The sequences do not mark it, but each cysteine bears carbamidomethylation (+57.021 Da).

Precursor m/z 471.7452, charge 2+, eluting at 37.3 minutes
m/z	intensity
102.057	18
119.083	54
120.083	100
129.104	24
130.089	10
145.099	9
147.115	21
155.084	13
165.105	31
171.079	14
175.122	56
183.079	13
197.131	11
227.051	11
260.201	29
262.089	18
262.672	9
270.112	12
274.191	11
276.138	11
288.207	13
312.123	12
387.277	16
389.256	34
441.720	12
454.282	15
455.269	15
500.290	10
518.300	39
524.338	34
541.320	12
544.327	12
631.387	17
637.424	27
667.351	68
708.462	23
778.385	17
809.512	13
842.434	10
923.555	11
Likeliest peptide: FQSEYLR (prob. 80%); or anything else (prob. 20%)
Precursor neutral mass: 941.476 Da
Fragment matches:
175.122 y1
288.207 y2
667.351 y5
276.138 b2
778.385 y6-NH3
120.083 immonium F

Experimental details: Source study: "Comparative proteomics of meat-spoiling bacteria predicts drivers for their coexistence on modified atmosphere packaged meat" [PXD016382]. Sample conditions: material: bacterial cells; medium: meat simulation medium; time: exponential growth phase. The proteins had been digested by trypsin. Fragmentation was carried out by HCD, with Q Exactive HF-X as the instrument.